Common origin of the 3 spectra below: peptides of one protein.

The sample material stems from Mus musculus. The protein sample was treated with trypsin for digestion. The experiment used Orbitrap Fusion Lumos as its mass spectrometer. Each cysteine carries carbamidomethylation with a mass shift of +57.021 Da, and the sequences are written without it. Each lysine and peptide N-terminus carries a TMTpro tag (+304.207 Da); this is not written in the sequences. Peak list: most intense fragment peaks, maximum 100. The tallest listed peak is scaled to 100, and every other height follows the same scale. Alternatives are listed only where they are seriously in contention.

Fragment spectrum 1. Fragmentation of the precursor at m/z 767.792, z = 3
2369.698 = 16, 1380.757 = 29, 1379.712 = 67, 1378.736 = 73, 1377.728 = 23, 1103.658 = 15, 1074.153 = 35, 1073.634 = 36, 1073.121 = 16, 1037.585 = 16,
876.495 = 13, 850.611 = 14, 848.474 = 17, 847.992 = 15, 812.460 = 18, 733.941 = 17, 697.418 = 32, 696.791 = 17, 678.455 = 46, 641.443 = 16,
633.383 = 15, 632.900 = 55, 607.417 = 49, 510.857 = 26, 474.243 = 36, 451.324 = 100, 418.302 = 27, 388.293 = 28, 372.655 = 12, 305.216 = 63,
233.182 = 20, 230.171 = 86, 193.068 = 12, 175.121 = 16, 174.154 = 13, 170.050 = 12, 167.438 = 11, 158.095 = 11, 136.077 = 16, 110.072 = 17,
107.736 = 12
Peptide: IKVAEDETEAGVK
Estimated confidence: confident, 99%
Explained peaks: cleaved tag 305.22 | b1 418.30 | y1 451.32 | b4(2+) 510.86 | y3 607.42 | b6(2+) 632.90 | y4 678.46 | b7(2+) 697.42 | b9(2+) 812.46 | b10(2+) 847.99 | b2 850.61 | b11(2+) 876.50 | y7 1037.59

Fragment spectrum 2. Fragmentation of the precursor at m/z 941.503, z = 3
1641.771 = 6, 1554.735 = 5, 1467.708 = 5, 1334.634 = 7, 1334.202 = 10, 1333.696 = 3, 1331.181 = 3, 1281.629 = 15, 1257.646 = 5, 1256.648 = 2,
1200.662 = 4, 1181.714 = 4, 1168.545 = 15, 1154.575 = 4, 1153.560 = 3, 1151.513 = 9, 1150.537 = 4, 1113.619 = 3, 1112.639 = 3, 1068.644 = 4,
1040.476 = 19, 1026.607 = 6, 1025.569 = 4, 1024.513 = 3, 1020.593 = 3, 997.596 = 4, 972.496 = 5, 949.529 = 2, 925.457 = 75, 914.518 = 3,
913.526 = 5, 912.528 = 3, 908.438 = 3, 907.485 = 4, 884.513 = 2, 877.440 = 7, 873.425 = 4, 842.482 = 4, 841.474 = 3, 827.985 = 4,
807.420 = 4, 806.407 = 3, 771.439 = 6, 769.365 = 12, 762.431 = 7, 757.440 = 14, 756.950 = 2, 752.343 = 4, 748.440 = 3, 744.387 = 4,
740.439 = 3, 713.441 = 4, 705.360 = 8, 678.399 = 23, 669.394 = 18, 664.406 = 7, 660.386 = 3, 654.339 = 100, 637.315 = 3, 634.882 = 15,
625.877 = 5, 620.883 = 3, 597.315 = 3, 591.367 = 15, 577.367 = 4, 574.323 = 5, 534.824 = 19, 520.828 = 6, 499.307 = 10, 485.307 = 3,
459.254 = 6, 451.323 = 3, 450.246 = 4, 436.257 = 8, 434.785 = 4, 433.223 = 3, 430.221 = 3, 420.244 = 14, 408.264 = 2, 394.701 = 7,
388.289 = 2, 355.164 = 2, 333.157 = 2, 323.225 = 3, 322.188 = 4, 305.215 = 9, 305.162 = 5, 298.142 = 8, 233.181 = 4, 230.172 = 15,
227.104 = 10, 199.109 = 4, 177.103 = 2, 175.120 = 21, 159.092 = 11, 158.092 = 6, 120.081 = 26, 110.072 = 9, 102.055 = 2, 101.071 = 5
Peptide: MKEALSSWLQDGVDGFQFR
Estimated confidence: confident, 99%
Explained peaks: imm Q 101.07 | imm E 102.06 | imm F 120.08 | y1-NH3 158.09 | imm W 159.09 | y1 175.12 | y2-NH3 305.16 | cleaved tag 305.22 | y2 322.19 | int(GFQ) 333.16 | a1 408.26 | y3-NH3 433.22 | b2(2+) 434.79 | b1 436.26 | y3 450.25 | b3(2+) 499.31 | b4(2+) 534.82 | b5(2+) 591.37 | y4 597.32 | b6-H2O(2+) 625.88 | b6(2+) 634.88 | y5-NH3 637.32 | y5 654.34 | b7-H2O(2+) 669.39 | b7(2+) 678.40 | y6-NH3 752.34 | b8-H2O(2+) 762.43 | y6 769.37 | b8(2+) 771.44 | b9(2+) 827.99 | y8-NH3 908.44 | y8 925.46 | b11(2+) 949.53 | b3 997.60 | y9 1040.48 | b4 1068.64 | y10-H2O 1150.54 | y10-NH3 1151.51 | y10 1168.55 | b5 1181.71 | y11 1281.63 | y12 1467.71 | y13 1554.74 | y14 1641.77

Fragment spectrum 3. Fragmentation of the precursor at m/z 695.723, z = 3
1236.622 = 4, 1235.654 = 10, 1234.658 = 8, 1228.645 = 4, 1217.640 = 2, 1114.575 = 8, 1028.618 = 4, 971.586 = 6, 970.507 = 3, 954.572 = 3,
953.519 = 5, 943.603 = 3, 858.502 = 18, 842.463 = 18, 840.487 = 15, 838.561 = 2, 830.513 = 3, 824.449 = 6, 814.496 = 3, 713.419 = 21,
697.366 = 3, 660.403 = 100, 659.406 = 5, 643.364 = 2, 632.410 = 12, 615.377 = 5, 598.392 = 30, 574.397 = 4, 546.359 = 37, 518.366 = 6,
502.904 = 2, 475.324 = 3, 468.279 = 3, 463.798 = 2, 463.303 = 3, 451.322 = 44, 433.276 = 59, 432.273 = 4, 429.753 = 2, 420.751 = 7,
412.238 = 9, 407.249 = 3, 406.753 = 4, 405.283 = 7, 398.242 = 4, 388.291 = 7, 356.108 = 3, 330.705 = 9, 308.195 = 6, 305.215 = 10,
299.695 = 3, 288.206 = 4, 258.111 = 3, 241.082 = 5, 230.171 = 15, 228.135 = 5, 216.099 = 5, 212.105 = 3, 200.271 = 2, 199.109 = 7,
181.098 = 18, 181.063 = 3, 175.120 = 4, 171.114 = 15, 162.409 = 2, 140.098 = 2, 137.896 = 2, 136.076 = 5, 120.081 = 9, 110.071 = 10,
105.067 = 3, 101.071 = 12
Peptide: QINPTLGSQEDFK
Estimated confidence: confident, 99%
Explained peaks: imm Q 101.07 | imm F 120.08 | int(LG) 171.11 | int(PT-H2O) 181.10 | int(PT) 199.11 | int(NP) 212.11 | int(SQ) 216.10 | int(IN) 228.14 | int(QE) 258.11 | cleaved tag 305.22 | a1 405.28 | b1 433.28 | y1 451.32 | a2 518.37 | b2 546.36 | y2 598.39 | a3 632.41 | b3 660.40 | y3 713.42 | y4-H2O 824.45 | a5 830.51 | b5-H2O 840.49 | y4 842.46 | b5 858.50 | b6-NH3 954.57 | b6 971.59 | b7 1028.62 | y7 1114.58

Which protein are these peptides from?
Amino acid transporter heavy chain SLC3A2 (Slc3a2, P10852).

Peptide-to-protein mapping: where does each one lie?
IKVAEDETEAGVK (41-53), QINPTLGSQEDFK (172-184), MKEALSSWLQDGVDGFQFR (224-242).

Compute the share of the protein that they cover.
They cover 45 of 526 residues (9%).